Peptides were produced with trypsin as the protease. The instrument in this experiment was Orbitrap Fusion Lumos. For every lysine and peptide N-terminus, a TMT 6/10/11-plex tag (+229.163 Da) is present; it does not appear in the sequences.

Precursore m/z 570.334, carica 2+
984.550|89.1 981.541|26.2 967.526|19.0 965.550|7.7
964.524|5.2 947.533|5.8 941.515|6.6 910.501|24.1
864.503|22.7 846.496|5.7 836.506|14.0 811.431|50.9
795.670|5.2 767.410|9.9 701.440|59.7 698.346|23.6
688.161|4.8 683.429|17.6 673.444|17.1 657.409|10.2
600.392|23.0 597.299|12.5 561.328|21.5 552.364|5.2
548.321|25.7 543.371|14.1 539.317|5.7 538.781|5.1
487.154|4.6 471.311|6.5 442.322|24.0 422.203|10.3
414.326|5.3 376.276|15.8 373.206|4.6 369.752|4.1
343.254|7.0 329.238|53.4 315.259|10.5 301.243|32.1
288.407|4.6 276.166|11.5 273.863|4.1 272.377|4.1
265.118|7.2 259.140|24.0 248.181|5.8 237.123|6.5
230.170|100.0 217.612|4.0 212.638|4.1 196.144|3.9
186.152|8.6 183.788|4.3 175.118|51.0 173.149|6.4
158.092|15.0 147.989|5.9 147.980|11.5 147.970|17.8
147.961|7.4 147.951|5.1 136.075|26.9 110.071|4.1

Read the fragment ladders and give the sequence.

The precursor is at m/z 570.334, its charge is 2+, and its neutral mass is 1138.653 Da.

y-ion series, C-terminus onward, starting at 19.018 (water plus a proton):
y1 175.118: +156.100 = R
y2 276.166: +101.048 = T
y(n) 597.299: +321.133 = residues left unassigned
y(n) 698.346: +101.047 = T
y(n) 811.431: +113.085 = L/I
Last y ion to MH+: 328.23 = V with the terminal +229.16

With a proton (1.007) as the starting point, the b ladder from the N-terminus reads:
b1 329.238: +328.231 = V with the terminal +229.16
b2 442.322: +113.084 = L/I
b3 543.371: +101.049 = T
b4 600.392: +57.021 = G
b5 701.440: +101.048 = T
b6 864.503: +163.063 = Y
b7 965.550: +101.047 = T
Remainder from the last b ion to MH+ minus water: 156.10 = R

Calculated mass 1138.655 Da; matched peptide VLTGTYTR. The ladders do not distinguish L from I.

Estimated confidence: 0.99
Fragment ions:
Imm-Y 136.08
y1-NH3 158.09
y1 175.12
intact tag 230.17
int(TY-CO) 237.12
y2-NH3 259.14
int(TY) 265.12
y2 276.17
a1 301.24
b1 329.24
int(LTGT) 373.21
a2 414.33
y3-NH3 422.20
b2 442.32
b3 543.37
parent-H2O(2+) 561.33
y5 597.30
b4 600.39
a5 673.44
b5-H2O 683.43
y6 698.35
b5 701.44
y7 811.43
a6 836.51
b6-H2O 846.50
b6 864.50
b7-H2O 947.53
b7 965.55